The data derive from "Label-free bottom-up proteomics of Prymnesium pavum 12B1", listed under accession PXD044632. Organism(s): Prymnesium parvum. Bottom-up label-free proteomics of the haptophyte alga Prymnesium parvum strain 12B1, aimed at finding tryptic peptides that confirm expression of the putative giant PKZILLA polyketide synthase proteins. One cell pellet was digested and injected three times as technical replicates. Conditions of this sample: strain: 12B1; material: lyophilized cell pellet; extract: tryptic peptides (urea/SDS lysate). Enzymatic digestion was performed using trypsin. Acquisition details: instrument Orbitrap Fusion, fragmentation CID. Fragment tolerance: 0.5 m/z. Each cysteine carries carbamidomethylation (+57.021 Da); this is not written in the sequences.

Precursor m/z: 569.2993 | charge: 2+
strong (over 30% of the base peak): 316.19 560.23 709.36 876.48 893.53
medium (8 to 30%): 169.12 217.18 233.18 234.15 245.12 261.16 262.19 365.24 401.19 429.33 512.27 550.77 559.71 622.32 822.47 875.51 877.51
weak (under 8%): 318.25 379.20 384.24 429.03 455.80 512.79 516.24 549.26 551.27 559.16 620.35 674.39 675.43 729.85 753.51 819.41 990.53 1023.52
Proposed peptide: LMALSDAAFAK [almost certain, 99%]
Mods: none | Chemical formula: C51H84N12O15S | Calculated mass: 1136.5900 Da | Intensity explained: 69% | Protein's organism: Prymnesium parvum | Measured neutral mass: 1136.584 Da | Residues the ladder does not order: D6-A8, F9-K11
Peak assignments:
  217.18 a2
  245.12 b2
  316.19 b3
  365.24 y3
  401.19 a4
  429.33 b4
  512.79 y10++
  516.24 b5
  560.23 precursor-H2O++
  622.32 y6
  674.39 a7
  709.36 y7
  822.47 y8
  875.51 y9-H2O
  876.48 y9-NH3
  877.51 y9-NH3 isotope
  893.53 y9